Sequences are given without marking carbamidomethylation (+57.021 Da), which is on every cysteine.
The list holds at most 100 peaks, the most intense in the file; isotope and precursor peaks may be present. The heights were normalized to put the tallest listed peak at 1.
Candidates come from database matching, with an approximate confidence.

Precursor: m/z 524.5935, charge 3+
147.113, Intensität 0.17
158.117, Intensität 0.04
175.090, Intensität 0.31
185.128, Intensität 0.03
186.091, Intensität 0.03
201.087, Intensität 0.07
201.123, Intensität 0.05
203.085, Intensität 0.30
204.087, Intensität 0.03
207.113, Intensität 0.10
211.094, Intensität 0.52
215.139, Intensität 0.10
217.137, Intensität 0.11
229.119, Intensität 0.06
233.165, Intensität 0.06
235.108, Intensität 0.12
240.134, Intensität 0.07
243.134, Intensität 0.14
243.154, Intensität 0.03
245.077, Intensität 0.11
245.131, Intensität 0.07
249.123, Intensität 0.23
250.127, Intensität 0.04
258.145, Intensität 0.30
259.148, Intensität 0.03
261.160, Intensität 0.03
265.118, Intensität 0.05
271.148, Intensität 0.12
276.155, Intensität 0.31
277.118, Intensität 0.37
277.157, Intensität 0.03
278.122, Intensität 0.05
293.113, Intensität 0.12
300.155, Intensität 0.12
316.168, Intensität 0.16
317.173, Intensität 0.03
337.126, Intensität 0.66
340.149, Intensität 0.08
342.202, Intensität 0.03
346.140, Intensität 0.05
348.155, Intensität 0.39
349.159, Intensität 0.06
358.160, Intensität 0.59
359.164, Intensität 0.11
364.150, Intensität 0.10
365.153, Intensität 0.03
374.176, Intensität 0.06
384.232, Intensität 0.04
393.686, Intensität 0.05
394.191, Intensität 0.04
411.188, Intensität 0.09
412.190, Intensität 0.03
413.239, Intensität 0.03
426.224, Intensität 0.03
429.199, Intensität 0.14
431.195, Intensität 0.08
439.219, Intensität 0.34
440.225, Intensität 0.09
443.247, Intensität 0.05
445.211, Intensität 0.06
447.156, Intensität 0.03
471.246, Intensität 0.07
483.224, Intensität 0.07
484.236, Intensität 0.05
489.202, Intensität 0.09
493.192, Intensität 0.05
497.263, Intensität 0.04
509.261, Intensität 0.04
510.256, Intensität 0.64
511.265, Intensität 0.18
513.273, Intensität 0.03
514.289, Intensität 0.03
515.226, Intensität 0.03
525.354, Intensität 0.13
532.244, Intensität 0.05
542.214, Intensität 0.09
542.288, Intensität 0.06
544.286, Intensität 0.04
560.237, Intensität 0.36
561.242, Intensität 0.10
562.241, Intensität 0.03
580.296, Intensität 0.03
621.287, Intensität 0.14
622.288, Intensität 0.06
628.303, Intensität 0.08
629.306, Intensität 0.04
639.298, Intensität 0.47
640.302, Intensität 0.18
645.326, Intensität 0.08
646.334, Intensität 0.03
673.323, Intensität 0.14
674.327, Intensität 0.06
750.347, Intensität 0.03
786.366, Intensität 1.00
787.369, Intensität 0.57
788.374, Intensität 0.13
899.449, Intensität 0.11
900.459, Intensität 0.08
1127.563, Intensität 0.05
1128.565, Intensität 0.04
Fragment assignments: 786.366 y6, 510.256 y4, 358.160 internal IED, 787.369 y6 isotope, 639.298 y5, 348.155 internal FEA, 277.118 internal FE, 560.237 b5, 439.219 y3, 175.090 a2, 276.155 y2, 203.085 b2, 258.145 y2-H2O, 249.123 internal FE-CO, 640.302 y5 isotope, 147.113 y1, 316.168 b3, 621.287 y5-H2O, 243.134 internal IE, 673.323 b6, 788.374 y6 2nd isotope, 293.113 internal YE, 235.108 internal AY, 217.137 internal MI-CO, 359.164 internal IED isotope, 245.077 internal ED, 899.449 y7, 207.113 internal AY-CO, 215.139 internal IE-CO, 364.150 internal EAY, 561.242 b5 isotope, 440.225 y3 isotope, 489.202 internal MIED, 645.326 a6, 340.149 internal IED-H2O, 900.459 y7 isotope, 471.246 internal IEDL, 245.131 internal MI, 201.087 internal EA, 229.119 internal DL, 349.159 internal FEA isotope, 674.327 b6 isotope, 445.211 b4, 374.176 internal MIE, 622.288 y5-H2O isotope, 233.165 internal IF-CO, 265.118 internal YE-CO, 1127.563 y9, 201.123 internal DL-CO, 532.244 a5, 278.122 internal FE isotope, 346.140 internal EAY-H2O, 393.686 y6++, 493.192 internal EAYE, 250.127 internal FE-CO isotope, 1128.565 y9 isotope, 394.191 y6++ isotope, 259.148 y2-H2O isotope, 562.241 b5 2nd isotope, 277.157 y2 isotope, 365.153 internal EAY isotope, 646.334 a6 isotope, 342.202 internal DLI, 204.087 b2 isotope, 317.173 b3 isotope, 261.160 internal IF
Match: AMIEDLIFEAYEK
Estimated confidence: very high
Also possible: n/a
Formula: C72H110N14O23S
Calculated mass: 1570.7589 Da
Mass error: -0.1 ppm
Backbone bonds with an ion: 11 of 12
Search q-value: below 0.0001
Source protein: Putative septation protein SpoVG (spoVG, Q6MJH6)
Species: Bdellovibrio bacteriovorus
Observed mass: 1570.759 Da
Order not shown by the fragments: A1-M2

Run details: The protein sample was treated with trypsin for digestion. Frag. method: HCD.